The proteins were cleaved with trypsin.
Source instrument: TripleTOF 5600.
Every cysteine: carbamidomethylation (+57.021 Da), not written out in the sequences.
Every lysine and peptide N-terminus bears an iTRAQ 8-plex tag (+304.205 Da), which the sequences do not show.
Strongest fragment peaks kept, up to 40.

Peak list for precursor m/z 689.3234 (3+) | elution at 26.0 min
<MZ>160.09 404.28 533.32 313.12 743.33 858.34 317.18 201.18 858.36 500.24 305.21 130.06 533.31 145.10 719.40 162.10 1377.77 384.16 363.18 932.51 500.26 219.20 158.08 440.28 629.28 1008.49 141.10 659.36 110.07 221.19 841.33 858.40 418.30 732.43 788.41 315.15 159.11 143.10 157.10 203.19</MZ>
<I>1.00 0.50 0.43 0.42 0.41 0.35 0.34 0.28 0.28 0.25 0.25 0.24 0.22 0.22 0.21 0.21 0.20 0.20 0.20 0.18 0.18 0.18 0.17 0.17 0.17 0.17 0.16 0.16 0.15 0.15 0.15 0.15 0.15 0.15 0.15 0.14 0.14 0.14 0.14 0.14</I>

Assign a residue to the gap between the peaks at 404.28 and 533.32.
Peak-to-peak difference 129.04; matches glutamate (E), residue mass 129.04.

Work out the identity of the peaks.
ion	m/z
y3 +MGR	363.18
y4 +H	500.24
y5 +E	629.28
y5²⁺	315.15
y6 +N	743.33
y7 +D	858.34
b1 +V	404.28
b2 +E	533.32
b3 +W	719.40
b6 +SSD	1008.49
y7-NH3	841.33
b4-H2O	788.41
imm H	110.07
whole tag	305.21

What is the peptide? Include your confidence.
* VEWSSDTVDNEHMGR (confidence 0.99)

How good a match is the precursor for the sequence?
Calculation gives m/z 689.3232, hence an error of +0.3 ppm.

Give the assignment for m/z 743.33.
m/z 743.33: y6, the last 6 residues (NEHMGR), charge 1+.

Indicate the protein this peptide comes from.
E3 ubiquitin-protein ligase PPP1R11 (Ppp1r11, Q8K1L5), residues 46 to 60.